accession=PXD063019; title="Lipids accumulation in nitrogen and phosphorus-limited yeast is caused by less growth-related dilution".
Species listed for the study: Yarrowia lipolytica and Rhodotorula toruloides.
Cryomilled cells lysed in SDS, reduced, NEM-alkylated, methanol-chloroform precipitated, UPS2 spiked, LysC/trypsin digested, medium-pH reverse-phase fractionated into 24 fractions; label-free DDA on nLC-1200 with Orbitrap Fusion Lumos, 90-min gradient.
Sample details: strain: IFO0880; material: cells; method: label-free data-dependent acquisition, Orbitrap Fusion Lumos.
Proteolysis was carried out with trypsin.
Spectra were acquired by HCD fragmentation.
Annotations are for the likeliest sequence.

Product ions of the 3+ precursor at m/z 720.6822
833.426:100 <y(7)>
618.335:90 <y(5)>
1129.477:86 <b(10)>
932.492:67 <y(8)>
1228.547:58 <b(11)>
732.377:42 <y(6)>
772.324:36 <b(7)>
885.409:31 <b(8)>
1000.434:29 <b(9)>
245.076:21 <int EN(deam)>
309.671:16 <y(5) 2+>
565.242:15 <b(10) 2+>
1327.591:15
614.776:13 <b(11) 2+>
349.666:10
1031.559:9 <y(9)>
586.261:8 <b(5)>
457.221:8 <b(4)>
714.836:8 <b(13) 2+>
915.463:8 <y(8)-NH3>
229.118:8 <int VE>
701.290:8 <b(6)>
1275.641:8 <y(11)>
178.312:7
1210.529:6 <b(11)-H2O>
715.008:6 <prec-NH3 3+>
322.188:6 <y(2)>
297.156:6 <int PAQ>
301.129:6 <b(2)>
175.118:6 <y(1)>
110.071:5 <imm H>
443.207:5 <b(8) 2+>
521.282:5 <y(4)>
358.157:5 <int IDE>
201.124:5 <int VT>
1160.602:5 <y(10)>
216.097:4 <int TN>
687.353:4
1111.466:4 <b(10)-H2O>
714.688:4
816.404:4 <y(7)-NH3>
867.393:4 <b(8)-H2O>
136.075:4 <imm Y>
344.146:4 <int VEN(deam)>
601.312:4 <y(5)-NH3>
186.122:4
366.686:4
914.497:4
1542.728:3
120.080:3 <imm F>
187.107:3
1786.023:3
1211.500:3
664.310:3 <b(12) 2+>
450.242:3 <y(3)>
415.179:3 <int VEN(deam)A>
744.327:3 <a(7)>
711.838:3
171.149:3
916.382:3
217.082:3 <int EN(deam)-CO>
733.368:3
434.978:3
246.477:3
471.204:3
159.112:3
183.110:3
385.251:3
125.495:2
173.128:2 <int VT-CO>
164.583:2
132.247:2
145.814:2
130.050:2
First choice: HYGVEN(deam)AIDEVVTNPAQFR
Assignment confidence: 0.99
Lower-ranked matches: none found
Chemical formula: C95H142N26O32 | Mass error: -1.7 ppm | Share of listed intensity explained: 88% | Bonds covered: 16 of 18 | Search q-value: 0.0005 | Observed mass: 2159.025 Da | Order not shown by the fragments: H1-Y2, G3-V4